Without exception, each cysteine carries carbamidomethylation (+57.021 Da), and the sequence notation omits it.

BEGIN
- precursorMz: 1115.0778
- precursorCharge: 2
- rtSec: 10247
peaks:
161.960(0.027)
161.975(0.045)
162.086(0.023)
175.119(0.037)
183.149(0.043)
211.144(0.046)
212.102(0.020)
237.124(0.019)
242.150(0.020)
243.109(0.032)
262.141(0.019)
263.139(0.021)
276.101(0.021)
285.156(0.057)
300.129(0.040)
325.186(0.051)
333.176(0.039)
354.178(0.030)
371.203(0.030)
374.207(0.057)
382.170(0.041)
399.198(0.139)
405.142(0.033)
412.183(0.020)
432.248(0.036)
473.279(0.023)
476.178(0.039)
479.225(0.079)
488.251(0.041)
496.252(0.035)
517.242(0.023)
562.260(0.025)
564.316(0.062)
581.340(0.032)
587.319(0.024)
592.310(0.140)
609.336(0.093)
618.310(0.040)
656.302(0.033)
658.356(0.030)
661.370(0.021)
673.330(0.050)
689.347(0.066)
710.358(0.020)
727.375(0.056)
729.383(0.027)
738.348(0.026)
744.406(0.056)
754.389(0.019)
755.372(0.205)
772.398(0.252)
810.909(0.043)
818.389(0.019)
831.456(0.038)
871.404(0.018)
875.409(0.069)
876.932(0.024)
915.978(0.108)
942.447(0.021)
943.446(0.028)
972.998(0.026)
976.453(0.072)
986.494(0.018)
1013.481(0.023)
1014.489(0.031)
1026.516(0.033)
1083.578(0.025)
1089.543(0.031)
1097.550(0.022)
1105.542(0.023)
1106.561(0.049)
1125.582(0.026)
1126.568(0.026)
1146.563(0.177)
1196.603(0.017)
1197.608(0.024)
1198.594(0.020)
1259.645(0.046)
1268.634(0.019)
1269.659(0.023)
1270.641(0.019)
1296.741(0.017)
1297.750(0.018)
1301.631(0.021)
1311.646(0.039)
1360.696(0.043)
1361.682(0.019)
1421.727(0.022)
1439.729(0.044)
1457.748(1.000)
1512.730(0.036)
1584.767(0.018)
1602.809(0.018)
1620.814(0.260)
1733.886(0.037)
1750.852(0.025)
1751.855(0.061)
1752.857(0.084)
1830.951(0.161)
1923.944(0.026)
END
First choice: VGQNPIYPTLGLTGEAGEVADK (confidence 99%)
PTMs: none | Chemical formula: C98H157N25O34 | Share of listed intensity explained: 72% | Cleavages seen: 17 of 21 | Stretches of unproven order: V1-Q3, G17-E18, D21-K22
Ions assigned:
262.14 → y2+
333.18 → y3+
432.25 → y4+
618.31 → y6+
689.35 → y7+
818.39 → y8+
875.41 → y9+
976.45 → y10+
1089.54 → y11+
1146.56 → y12+
1259.65 → y13+
1360.70 → y14+
1457.75 → y15+
729.38 → y15++
1620.81 → y16+
810.91 → y16++
1733.89 → y17+
1830.95 → y18+
915.98 → y18++
973.00 → y19++
285.16 → b3+
399.20 → b4+
496.25 → b5+
609.34 → b6+
772.40 → b7+
1083.58 → b10+
1439.73 → y15-H2O+
1602.81 → y16-H2O+
382.17 → b4-NH3+
479.23 → b5-NH3+
592.31 → b6-NH3+
754.39 → b7-H2O+
755.37 → b7-NH3+
371.20 → a4+
581.34 → a6+
744.41 → a7+
1106.56 → p-NH3++
183.15 → internal PI-CO
211.14 → internal PI
212.10 → internal NP
243.11 → internal QN
300.13 → internal GQN
325.19 → internal NPI
374.21 → internal PIY
488.25 → internal NPIY

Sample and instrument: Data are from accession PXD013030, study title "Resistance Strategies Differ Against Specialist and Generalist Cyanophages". Experimental condition: organism: Synechococcus; treatment: cyanophage infection. Digestion protease: trypsin. Acquired on Q Exactive with HCD.